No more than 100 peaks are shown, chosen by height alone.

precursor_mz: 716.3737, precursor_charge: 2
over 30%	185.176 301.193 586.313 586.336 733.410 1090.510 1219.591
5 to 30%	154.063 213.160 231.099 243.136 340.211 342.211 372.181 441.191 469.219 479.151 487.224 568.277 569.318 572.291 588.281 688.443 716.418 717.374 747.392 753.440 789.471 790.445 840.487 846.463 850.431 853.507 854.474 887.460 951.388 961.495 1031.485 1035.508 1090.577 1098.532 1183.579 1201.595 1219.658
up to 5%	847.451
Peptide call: VLEEDLFPSTPGK
Match probability: 99%
Not ruled out: none
Calculated mass: 1430.7293 Da
Error: +2.5 ppm
Backbone bonds with an ion: 7 of 12
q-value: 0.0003
Observed mass: 1430.733 Da
Ion assignments: b2 at 213.160; internal LE at 243.136; y3 at 301.193; b3 at 342.211; internal LEE at 372.181; b5-H2O at 568.277; y6 at 586.313; y7 at 733.410; y8 at 846.463; y9 at 961.495; y10 at 1090.510; y11-H2O at 1201.595; y11 at 1219.591

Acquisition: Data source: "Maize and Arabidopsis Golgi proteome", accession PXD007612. The study's record names Arabidopsis thaliana and Zea mays. Enzyme: trypsin. The experiment used TripleTOF 5600 as its mass spectrometer.